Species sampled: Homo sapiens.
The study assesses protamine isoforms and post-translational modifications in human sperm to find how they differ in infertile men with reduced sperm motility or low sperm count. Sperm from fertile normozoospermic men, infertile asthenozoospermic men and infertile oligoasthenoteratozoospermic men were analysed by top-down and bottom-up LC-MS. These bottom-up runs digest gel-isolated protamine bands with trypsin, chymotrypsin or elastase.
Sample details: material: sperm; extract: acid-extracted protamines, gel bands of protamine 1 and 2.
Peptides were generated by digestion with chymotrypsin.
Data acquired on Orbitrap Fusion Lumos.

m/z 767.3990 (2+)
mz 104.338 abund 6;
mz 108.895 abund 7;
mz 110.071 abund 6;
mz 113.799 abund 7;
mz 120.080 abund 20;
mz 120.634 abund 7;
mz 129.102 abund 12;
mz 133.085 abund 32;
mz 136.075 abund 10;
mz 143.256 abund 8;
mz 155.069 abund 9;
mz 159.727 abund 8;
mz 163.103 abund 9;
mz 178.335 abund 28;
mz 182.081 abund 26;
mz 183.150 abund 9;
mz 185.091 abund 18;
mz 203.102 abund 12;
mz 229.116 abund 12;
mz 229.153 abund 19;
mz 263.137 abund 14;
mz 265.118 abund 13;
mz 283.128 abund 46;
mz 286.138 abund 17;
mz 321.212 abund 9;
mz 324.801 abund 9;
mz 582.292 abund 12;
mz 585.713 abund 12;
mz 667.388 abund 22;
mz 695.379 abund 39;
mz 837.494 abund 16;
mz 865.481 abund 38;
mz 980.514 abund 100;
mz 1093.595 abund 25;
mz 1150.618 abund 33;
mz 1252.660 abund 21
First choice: (ac)-SARGPAIGIDLGTTY
Reliability: 99%
Other contenders: none close
Modifications: acetylation on the N-terminus | Formula: C67H108N18O23 | Mass error: -0.0 ppm | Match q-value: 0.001 | Protein: Heat shock-related 70 kDa protein 2 (HSPA2, P54652) | Location: 2-16 | Neutral mass: 1532.783 Da | Order not fixed by the main ion series: S1-A6, G8-I9
Peaks accounted for: {"182.081": "y1", "283.128": "y2", "582.292": "b6", "695.379": "b7", "865.481": "b9", "980.514": "b10", "1093.595": "b11", "1150.618": "b12", "265.118": "y2-H2O", "667.388": "a7", "837.494": "a9", "185.091": "int TT-H2O", "203.102": "int TT", "229.116": "int ID", "286.138": "int GID", "136.075": "Y immonium"}